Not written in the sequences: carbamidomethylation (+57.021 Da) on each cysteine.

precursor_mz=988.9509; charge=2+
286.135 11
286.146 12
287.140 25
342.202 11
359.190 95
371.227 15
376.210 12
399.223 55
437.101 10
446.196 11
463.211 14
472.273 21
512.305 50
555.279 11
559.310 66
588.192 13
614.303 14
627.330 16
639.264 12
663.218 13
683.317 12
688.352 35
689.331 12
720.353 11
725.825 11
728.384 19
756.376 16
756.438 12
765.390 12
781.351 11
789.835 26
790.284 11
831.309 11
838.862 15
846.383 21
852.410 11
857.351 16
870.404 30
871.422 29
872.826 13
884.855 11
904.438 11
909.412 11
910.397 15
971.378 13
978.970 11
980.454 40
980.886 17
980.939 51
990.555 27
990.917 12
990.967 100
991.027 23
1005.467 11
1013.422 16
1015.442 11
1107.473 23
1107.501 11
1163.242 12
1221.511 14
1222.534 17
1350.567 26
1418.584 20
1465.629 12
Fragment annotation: 286.14 (b3), 342.20 (internal DIL), 359.19 (y3), 371.23 (a4), 399.22 (b4), 472.27 (y4), 512.31 (b5), 559.31 (y5), 627.33 (b6), 688.35 (y6), 756.38 (b7), 789.84 (y13++), 846.38 (y14++), 852.41 (b8-H2O), 870.40 (b8), 980.45 (precursor-NH3++), 1013.42 (b9-NH3), 1107.47 (y9), 1221.51 (y10), 1350.57 (y11), 1418.58 (b12)
Leading candidate: GDILLDENCCVESLPDK
Est. probability: 99%
Modified residues: only the fixed ones
Calculated monoisotopic mass: 1975.8867 Da
Error: +0.3 ppm
Matched intensity: 46%
Source protein: Switch-associated protein 70 (SWAP70, Q9UH65)
Protein positions: 252-268
Neutral mass: 1975.887 Da

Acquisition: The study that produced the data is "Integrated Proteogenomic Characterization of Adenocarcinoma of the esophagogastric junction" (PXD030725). The sample was sourced from Homo sapiens. The sample: material: esophagogastric junction tissue. Peptides were generated by digestion with trypsin. Data were collected on autoflex.